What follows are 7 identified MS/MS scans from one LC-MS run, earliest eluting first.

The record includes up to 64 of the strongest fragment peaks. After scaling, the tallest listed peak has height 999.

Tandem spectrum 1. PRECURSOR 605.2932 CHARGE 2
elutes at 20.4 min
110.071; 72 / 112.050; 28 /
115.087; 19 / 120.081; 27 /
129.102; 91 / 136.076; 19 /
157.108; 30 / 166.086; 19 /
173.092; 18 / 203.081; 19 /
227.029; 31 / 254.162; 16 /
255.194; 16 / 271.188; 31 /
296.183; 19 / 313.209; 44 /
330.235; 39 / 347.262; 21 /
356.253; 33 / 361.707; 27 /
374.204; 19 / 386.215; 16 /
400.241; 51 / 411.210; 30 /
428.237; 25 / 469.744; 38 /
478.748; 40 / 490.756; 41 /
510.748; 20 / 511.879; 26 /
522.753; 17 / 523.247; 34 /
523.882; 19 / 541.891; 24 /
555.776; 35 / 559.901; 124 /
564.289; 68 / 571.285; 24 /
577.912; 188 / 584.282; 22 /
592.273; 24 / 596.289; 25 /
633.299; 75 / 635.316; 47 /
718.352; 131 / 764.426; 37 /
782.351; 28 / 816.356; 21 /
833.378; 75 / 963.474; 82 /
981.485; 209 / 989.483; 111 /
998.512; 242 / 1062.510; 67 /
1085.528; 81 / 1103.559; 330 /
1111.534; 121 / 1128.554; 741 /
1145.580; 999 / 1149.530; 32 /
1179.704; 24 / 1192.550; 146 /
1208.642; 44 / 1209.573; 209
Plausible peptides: {"RRDM[Oxidation]PRSEF": "fairly confident"}
Mods: oxidation on M4
Theoretical neutral mass: 1208.5720 Da
Explained intensity: 17%
Fragment annotation:
| m/z | ion |
|---|---|
| 166.086 | y1 |
| 635.316 | y5 |
| 782.351 | y6 |
| 313.209 | b2 |
| 428.237 | b3 |
| 522.753 | b8^2 |
| 718.352 | y6-64 |
| 833.378 | y7-64 |
| 989.483 | y8-64 |
| 296.183 | b2-17 |
| 411.210 | b3-17 |
| 764.426 | b6-64 |
| 400.241 | a3 |
| 596.289 | prec-18^2 |
| 1209.573 | prec |
| 120.081 | imm. F |

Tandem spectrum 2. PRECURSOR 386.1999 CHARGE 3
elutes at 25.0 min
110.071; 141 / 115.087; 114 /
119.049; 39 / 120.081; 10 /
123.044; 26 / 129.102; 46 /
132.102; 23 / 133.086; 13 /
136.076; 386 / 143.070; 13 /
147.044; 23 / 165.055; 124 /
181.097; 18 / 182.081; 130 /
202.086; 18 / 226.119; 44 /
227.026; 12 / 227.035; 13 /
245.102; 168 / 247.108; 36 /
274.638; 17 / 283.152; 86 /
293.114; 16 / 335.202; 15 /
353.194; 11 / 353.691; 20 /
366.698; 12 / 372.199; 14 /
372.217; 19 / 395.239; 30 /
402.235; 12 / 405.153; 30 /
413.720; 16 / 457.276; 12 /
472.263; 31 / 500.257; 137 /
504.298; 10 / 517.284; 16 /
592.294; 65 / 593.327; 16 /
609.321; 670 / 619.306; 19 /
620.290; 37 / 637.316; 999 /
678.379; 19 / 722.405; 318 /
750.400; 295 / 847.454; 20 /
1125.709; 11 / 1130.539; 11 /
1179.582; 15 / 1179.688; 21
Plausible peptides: {"TRNQHIPQY": "confident"}
Mods: none
Theoretical neutral mass: 1155.5785 Da
Explained intensity: 74%
Fragment annotation:
| m/z | ion |
|---|---|
| 182.081 | y1 |
| 372.199 | b3 |
| 500.257 | b4 |
| 637.316 | b5 |
| 750.400 | b6 |
| 847.454 | b7 |
| 293.114 | y2-17 |
| 619.306 | b5-18 |
| 620.290 | b5-17 |
| 366.698 | b6-18^2 |
| 472.263 | a4 |
| 609.321 | a5 |
| 722.405 | a6 |
| 226.119 | int(PQ) |
| 110.071 | imm. H |
| 136.076 | imm. Y |

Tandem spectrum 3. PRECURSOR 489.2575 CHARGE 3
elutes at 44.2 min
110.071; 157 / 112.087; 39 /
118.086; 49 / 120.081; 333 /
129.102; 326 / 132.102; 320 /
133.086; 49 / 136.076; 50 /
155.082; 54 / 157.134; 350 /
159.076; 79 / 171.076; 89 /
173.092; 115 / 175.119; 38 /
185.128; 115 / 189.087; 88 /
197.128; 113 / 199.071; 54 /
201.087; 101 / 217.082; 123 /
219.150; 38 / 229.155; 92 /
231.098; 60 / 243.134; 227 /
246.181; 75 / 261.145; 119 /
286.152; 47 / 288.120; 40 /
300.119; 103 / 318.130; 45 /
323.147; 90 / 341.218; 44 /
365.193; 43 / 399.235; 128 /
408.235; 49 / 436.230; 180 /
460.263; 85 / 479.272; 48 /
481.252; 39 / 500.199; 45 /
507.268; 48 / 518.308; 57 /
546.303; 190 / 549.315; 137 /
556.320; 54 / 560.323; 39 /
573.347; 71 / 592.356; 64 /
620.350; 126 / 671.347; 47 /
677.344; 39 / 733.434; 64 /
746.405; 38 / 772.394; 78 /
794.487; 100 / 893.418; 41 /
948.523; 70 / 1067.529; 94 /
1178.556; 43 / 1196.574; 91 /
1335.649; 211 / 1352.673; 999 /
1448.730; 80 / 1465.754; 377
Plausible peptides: {"RELFMTDRERL": "confident"}
Mods: none
Theoretical neutral mass: 1464.7507 Da
Explained intensity: 26%
Fragment annotation:
| m/z | ion |
|---|---|
| 132.102 | y1 |
| 573.347 | y4 |
| 1067.529 | y8 |
| 286.152 | b2 |
| 399.235 | b3 |
| 546.303 | b4 |
| 677.344 | b5 |
| 893.418 | b7 |
| 1178.556 | b9 |
| 556.320 | y4-17 |
| 671.347 | y5-17 |
| 772.394 | y6-17 |
| 518.308 | a4 |
| 1465.754 | prec |
| 112.087 | imm. R-17 |
| 120.081 | imm. F |

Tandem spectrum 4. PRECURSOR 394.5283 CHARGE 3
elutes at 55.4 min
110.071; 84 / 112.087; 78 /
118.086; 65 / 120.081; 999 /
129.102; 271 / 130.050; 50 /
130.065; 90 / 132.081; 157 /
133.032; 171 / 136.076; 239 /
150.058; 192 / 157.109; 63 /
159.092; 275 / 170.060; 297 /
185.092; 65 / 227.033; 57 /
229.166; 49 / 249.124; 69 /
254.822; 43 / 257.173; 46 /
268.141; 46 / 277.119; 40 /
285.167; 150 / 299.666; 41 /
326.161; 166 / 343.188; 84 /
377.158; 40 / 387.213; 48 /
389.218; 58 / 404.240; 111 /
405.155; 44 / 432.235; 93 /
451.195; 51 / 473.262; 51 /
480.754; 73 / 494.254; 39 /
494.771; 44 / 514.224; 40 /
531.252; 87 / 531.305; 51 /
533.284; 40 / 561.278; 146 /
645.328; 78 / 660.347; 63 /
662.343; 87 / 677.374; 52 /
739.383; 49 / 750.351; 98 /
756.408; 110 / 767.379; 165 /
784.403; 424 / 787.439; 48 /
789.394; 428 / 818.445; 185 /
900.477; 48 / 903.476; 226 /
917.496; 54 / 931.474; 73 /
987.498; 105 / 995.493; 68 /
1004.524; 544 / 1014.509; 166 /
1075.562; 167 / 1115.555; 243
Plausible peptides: {"WRMGPRFTM": "confident"}
Mods: none
Theoretical neutral mass: 1180.5634 Da
Explained intensity: 36%
Fragment annotation:
| m/z | ion |
|---|---|
| 150.058 | y1 |
| 995.493 | y8 |
| 343.188 | b2 |
| 531.252 | b4 |
| 784.403 | b6 |
| 931.474 | b7 |
| 514.224 | b4-17 |
| 767.379 | b6-17 |
| 1014.509 | b8-18 |
| 756.408 | a6 |
| 903.476 | a7 |
| 112.087 | imm. R-17 |
| 120.081 | imm. F |
| 159.092 | imm. W |

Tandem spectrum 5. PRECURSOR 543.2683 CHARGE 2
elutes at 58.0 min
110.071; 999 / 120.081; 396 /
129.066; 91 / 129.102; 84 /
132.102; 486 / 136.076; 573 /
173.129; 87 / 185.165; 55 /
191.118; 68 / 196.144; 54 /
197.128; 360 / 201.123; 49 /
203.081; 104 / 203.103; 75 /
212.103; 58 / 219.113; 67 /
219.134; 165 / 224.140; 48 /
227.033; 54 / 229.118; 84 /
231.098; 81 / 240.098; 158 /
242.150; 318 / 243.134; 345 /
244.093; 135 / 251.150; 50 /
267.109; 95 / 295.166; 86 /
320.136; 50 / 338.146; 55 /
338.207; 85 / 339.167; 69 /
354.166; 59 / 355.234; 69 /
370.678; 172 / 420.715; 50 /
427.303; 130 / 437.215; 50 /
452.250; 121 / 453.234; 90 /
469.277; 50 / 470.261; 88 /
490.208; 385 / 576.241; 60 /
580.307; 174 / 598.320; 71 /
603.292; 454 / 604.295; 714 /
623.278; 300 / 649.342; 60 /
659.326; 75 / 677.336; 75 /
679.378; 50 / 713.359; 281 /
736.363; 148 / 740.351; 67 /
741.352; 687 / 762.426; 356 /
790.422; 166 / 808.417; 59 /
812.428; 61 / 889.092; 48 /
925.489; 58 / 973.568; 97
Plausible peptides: {"HEAVGEIMSL": "confident"}
Mods: none
Theoretical neutral mass: 1084.5223 Da
Explained intensity: 22%
Fragment annotation:
| m/z | ion |
|---|---|
| 132.102 | y1 |
| 219.134 | y2 |
| 267.109 | b2 |
| 338.146 | b3 |
| 437.215 | b4 |
| 623.278 | b6 |
| 736.363 | b7 |
| 201.123 | y2-18 |
| 320.136 | b3-18 |
| 110.071 | imm. H |

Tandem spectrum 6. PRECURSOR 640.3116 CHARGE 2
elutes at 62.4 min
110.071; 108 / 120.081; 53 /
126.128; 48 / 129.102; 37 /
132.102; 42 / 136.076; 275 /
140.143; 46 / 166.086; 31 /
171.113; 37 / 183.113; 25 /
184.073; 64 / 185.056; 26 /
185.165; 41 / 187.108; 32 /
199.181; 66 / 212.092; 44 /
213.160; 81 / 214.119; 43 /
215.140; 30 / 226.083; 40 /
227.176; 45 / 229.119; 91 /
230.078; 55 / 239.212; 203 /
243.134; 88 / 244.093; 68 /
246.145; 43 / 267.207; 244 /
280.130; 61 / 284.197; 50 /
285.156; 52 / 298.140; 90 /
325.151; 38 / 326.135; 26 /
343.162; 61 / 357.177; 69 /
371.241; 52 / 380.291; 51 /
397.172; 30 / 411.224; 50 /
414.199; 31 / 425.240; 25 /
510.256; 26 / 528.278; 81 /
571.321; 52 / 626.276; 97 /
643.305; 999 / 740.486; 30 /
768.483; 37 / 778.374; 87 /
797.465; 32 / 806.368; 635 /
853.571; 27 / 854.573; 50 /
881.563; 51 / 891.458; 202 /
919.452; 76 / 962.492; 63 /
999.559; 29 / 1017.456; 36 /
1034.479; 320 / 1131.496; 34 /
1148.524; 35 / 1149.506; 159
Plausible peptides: {"RELEDYIDNL": "confident"}
Mods: none
Theoretical neutral mass: 1278.6092 Da
Explained intensity: 57%
Fragment annotation:
| m/z | ion |
|---|---|
| 132.102 | y1 |
| 246.145 | y2 |
| 528.278 | b4 |
| 643.305 | b5 |
| 806.368 | b6 |
| 919.452 | b7 |
| 1034.479 | b8 |
| 1148.524 | b9 |
| 229.119 | y2-17 |
| 343.162 | y3-18 |
| 626.276 | b5-17 |
| 1017.456 | b8-17 |
| 1131.496 | b9-17 |
| 371.241 | a3 |
| 778.374 | a6 |
| 891.458 | a7 |
| 215.140 | int(EL-28) |
| 230.078 | int(DN) |
| 243.134 | int(EL) |
| 136.076 | imm. Y |

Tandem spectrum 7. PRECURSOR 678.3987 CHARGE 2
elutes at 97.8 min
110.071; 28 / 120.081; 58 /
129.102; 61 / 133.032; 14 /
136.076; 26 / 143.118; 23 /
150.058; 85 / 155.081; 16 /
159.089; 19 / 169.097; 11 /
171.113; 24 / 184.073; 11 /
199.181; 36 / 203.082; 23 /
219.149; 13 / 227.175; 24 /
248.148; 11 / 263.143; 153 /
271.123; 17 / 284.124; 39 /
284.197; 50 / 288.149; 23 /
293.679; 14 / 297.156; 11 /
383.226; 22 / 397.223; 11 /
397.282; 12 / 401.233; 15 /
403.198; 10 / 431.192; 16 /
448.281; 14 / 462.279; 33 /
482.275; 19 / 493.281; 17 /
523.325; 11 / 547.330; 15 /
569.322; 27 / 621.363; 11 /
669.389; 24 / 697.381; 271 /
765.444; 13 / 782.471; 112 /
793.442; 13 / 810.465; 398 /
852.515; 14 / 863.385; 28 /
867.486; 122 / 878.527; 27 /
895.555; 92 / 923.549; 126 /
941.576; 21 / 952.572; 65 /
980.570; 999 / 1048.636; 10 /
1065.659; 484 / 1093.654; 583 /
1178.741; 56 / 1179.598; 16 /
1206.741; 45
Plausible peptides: {"MRLPAQLLGLLM": "confident"}
Mods: none
Theoretical neutral mass: 1354.7829 Da
Explained intensity: 86%
Fragment annotation:
| m/z | ion |
|---|---|
| 150.058 | y1 |
| 263.143 | y2 |
| 288.149 | b2 |
| 401.233 | b3 |
| 569.322 | b5 |
| 697.381 | b6 |
| 810.465 | b7 |
| 923.549 | b8 |
| 462.279 | b8^2 |
| 980.570 | b9 |
| 1093.654 | b10 |
| 547.330 | b10^2 |
| 1206.741 | b11 |
| 271.123 | b2-17 |
| 383.226 | b3-18 |
| 793.442 | b7-17 |
| 397.223 | b7-17^2 |
| 482.275 | b9-17^2 |
| 782.471 | a7 |
| 895.555 | a8 |
| 952.572 | a9 |
| 1065.659 | a10 |
| 1178.741 | a11 |
| 669.389 | prec-18^2 |
| 143.118 | int(LG-28) |
| 169.097 | int(PA) |
| 171.113 | int(LG) |
| 199.181 | int(LL-28) |
| 227.175 | int(LL) |
| 284.197 | int(LLG) |
| 297.156 | int(PAQ) |
| 397.282 | int(LLGL) |
| 523.325 | int(PAQLL) |

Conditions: Taxonomy: Homo sapiens. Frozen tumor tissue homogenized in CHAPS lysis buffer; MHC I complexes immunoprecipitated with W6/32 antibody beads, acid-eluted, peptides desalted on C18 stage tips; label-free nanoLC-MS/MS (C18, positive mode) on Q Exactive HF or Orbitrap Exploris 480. Protease: none.